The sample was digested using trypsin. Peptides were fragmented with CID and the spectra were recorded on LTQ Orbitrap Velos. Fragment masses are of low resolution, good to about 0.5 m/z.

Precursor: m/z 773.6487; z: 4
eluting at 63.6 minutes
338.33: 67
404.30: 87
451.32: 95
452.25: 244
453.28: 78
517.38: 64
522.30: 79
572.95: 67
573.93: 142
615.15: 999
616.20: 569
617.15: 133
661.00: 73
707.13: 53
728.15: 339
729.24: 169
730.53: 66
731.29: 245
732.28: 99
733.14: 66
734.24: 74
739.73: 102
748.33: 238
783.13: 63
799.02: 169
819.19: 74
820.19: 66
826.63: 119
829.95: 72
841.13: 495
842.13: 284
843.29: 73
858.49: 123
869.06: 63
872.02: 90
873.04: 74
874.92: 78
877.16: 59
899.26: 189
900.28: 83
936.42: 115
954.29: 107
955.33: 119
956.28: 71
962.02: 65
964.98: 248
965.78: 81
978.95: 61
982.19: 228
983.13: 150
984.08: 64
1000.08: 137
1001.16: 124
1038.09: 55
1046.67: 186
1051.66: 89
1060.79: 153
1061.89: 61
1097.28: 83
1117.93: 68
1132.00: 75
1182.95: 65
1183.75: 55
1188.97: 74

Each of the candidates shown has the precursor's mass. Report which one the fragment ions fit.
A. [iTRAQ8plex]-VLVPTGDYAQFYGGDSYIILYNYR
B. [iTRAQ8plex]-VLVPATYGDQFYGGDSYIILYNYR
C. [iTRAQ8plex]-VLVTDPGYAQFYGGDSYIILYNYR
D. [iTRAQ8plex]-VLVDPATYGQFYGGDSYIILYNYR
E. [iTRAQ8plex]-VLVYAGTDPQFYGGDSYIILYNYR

D
Per candidate, the matched b and y ions number 13 for A, 13 for B, 13 for C, 18 for D and 13 for E.

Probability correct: 99%
Identified fragments:
452.25	y3
453.28	y3 M+1
615.15	y4
728.15	y5
729.24	y5 M+1
731.29	b4
732.28	b4 M+1
748.33	b11++
799.02	y13++
829.95	b12++
841.13	y6
842.13	y6 M+1
858.49	b13++
872.02	y14++
899.26	b6
900.28	b6 M+1
936.42	y15++ or y7-H2O
954.29	y7
964.98	y16++
978.95	b16-H2O++
1046.67	y17++
1097.28	y18++